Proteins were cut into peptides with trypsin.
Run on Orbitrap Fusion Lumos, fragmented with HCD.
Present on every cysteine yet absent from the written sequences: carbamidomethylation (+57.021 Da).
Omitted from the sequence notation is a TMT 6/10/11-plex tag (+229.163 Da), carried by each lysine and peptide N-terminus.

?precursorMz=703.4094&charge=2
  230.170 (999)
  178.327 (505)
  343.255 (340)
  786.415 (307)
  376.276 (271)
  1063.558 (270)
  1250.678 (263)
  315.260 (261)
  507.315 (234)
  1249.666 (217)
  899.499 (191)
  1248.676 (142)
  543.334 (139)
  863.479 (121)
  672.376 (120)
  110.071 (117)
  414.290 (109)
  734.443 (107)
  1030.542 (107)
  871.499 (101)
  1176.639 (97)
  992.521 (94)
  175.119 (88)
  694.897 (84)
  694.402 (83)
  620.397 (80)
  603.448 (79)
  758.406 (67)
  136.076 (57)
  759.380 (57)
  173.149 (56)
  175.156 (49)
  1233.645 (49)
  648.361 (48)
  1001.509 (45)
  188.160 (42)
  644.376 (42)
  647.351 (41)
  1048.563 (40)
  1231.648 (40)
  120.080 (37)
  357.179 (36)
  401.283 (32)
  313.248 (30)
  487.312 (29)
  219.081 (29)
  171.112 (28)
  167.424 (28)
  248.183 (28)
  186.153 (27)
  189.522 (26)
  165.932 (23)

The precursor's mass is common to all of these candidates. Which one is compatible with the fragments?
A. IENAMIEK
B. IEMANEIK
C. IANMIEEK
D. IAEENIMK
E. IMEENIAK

D. Matched b and y fragment ions: 4 for A, 4 for B, 6 for C, 14 for D and 4 for E.

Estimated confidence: 99%
Assigned peaks:
230.170: tag ion
315.260: a1+
343.255: b1+
357.179: int(ENI)
376.276: y1+
414.290: b2+
507.315: y2+
543.334: b3+
620.397: y3+
644.376: a4+
672.376: b4+
694.402: precursor-H2O++
694.897: precursor-NH3++
734.443: y4+
786.415: b5+
863.479: y5+
899.499: b6+
992.521: y6+
1030.542: b7+
1063.558: y7+